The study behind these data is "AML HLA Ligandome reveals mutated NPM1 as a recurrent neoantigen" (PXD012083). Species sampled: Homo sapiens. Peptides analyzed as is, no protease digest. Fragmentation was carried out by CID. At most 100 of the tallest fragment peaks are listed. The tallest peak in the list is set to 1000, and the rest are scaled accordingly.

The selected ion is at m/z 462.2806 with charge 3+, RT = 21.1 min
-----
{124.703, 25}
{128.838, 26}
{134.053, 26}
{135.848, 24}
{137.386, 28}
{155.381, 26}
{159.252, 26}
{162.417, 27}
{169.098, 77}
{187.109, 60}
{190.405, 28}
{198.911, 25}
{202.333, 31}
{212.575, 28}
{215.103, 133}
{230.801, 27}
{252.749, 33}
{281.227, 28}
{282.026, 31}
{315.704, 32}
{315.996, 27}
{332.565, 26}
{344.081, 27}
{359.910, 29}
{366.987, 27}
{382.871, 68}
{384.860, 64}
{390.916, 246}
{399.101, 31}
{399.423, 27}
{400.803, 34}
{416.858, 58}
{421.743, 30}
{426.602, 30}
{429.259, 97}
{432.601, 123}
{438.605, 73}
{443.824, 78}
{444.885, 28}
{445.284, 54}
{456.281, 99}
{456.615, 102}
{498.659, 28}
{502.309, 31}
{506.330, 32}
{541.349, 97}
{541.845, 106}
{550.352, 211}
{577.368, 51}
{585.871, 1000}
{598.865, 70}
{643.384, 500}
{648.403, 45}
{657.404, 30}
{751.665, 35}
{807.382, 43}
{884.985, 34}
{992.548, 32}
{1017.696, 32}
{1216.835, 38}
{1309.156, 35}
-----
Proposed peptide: VDAGGKVKKGNLKA, fairly high, 90%
Chemical formula: C60H109N19O18
Theoretical neutral mass: 1383.8198 Da
Mass error: +0.1 ppm
Share of listed intensity explained: 59%
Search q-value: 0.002
Protein's organism: Homo sapiens
Stretches of unproven order: G4-K8, K9-G10, N11-K13
Labelled peaks:
445.284,y4
315.704,y6^2 +KG
550.352,y11^2
585.871,y12^2 +A
390.916,y12^3
643.384,y13^2 +D
429.259,y13^3
215.103,b2 +VD
648.403,b13^2
541.845,y11-17^2
187.109,a2
456.281,precursor-18^3
456.615,precursor-18^3+i